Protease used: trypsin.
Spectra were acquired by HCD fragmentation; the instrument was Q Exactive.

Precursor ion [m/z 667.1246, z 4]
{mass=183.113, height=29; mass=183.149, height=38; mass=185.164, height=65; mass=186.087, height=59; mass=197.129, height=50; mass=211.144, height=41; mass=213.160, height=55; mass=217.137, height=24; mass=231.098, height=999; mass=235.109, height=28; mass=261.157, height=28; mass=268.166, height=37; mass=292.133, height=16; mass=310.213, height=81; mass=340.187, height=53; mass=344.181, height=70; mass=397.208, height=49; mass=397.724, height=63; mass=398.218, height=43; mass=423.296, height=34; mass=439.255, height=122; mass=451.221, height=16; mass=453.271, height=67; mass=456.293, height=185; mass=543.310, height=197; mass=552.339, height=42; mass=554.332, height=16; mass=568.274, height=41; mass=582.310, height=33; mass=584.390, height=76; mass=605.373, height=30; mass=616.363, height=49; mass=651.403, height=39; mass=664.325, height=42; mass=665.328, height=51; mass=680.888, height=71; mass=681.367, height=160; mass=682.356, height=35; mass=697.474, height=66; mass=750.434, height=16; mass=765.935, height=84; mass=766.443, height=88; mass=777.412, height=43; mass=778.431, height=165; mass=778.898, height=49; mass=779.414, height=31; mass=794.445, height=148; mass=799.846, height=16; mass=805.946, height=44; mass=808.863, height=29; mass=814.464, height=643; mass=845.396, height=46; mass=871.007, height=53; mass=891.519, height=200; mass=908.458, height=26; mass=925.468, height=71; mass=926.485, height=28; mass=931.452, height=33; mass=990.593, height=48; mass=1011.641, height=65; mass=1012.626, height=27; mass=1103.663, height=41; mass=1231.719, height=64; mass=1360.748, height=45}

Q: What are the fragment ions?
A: y4 456.29 | y5 584.39 | y6 697.47 | y9 1011.64 | y11 1231.72 | y11²⁺ 616.36 | y12 1360.75 | y12²⁺ 680.89 | y14²⁺ 765.94 | y15²⁺ 814.46 | y15³⁺ 543.31 | y16²⁺ 871.01 | b2 186.09 | b6 568.27 | b7 681.37 | b8 794.45 | b9 925.47 | y15-NH3²⁺ 805.95 | b7-NH3 664.33 | b8-NH3 777.41 | b9-NH3 908.46 | a8 766.44 | int IP-CO 183.15 | int VI-CO 185.16 | int PV 197.13 | int IP 211.14 | int VI 213.16 | int APV 268.17 | int PVI 310.21 | int PGIE 397.21 | int PVIL 423.30

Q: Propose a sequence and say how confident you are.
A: {"NADAPVILMIPGIEGYSNILKPLAR": 0.99}

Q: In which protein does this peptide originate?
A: Uncharacterized protein (PSYICH_LOCUS4384, A0A9P0CR35), residues 2024 to 2048.

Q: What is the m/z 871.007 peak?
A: The ion y16²⁺ accounts for m/z 871.007: the last 16 residues (IPGIEGYSNILKPLAR), charge 2+.